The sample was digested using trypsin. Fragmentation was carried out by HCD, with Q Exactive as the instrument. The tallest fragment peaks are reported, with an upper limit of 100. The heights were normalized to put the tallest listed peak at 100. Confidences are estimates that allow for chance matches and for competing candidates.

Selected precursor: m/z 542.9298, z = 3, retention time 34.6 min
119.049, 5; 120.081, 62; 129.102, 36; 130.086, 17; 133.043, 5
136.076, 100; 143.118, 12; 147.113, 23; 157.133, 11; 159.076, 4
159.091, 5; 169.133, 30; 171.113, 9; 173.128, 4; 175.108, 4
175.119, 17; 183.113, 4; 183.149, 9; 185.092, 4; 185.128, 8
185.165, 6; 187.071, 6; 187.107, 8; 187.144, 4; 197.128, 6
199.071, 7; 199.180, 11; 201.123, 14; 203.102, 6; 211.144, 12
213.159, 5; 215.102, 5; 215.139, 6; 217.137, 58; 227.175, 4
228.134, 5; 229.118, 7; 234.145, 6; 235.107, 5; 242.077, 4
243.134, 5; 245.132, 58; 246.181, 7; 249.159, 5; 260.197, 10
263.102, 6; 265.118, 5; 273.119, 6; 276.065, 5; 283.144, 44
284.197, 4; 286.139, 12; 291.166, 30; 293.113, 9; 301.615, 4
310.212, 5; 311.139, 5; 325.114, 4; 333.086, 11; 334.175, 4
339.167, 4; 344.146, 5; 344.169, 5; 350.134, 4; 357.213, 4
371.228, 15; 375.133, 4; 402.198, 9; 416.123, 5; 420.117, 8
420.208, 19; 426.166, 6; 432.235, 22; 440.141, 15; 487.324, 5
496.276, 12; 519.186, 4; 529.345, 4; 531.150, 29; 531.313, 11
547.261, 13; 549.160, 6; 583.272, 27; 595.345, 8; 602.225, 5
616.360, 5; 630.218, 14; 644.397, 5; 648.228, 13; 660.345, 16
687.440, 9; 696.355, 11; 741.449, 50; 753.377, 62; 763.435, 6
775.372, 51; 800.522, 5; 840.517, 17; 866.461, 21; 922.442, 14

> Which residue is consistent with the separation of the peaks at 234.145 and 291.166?
Gap 57.021: glycine (G), residue mass 57.021.

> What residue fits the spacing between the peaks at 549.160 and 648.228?
The gap is 99.068, which matches valine (V), residue mass 99.068.

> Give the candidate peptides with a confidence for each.
ESGC[+57.0215]N[+0.9840]VIIGLYEGSK
ID confidence: 0.99
Could also be: none found

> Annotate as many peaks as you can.
147.113 → y1
234.145 → y2
291.166 → y3
420.208 → y4
583.272 → y5
696.355 → y6
753.377 → y7
866.461 → y8
549.160 → b5
648.228 → b6
129.102 → y1-H2O
130.086 → y1-NH3
402.198 → y4-H2O
199.071 → b2-H2O
416.123 → b4-H2O
531.150 → b5-H2O
630.218 → b6-H2O
284.197 → IIG internal
333.086 → GC[+57.0215]N[+0.9840] internal
334.175 → GLY internal
350.134 → YEG internal
375.133 → C[+57.0215]N[+0.9840]V internal
420.117 → SGC[+57.0215]N[+0.9840] internal
133.043 → imm. C(cam)
136.076 → imm. Y

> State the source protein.
Ketol-acid reductoisomerase (NADP(+)) (ilvC, A0A415S5T7, Mediterraneibacter gnavus), residues 39 to 53 (shared; other genes: 1).

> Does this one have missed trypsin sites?
Zero missed sites.

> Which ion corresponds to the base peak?
The peak at m/z 136.076 is assigned to imm. Y, which represents the immonium ion of tyrosine.